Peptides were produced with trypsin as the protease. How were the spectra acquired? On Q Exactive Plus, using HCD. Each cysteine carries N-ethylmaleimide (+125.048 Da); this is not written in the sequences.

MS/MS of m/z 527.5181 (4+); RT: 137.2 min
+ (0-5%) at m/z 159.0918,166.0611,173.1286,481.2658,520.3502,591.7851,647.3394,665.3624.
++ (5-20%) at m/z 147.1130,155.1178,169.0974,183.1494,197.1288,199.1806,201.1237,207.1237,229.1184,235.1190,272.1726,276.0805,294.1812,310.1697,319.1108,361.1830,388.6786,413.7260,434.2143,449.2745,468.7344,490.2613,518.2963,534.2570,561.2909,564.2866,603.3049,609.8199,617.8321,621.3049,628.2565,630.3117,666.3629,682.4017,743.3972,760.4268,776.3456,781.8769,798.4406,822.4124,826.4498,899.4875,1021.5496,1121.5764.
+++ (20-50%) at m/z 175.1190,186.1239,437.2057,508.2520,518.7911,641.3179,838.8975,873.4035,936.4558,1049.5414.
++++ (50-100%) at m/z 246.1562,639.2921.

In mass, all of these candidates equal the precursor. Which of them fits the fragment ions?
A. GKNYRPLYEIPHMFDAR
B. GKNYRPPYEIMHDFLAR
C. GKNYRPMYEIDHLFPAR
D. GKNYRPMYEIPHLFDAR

A, peptide GKNYRPLYEIPHMFDAR.

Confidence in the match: confident
Assignments:
b2-17 169.0974
y1 175.1190
b2 186.1239
PH-28 internal 207.1237
PH internal 235.1190
y2 246.1562
a3 272.1726
b5^2 310.1697
y3 361.1830
y6^2 388.6786
NYR internal 434.2143
y7^2 437.2057
b12^3 490.2613
y4 508.2520
b9^2 561.2909
y14^3 603.3049
b10^2 617.8321
b15^3 621.3049
PHMFD internal 628.2565
y5 639.2921
y15^3 641.3179
b11^2 666.3629
y6 776.3456
y7 873.4035
b9 1121.5764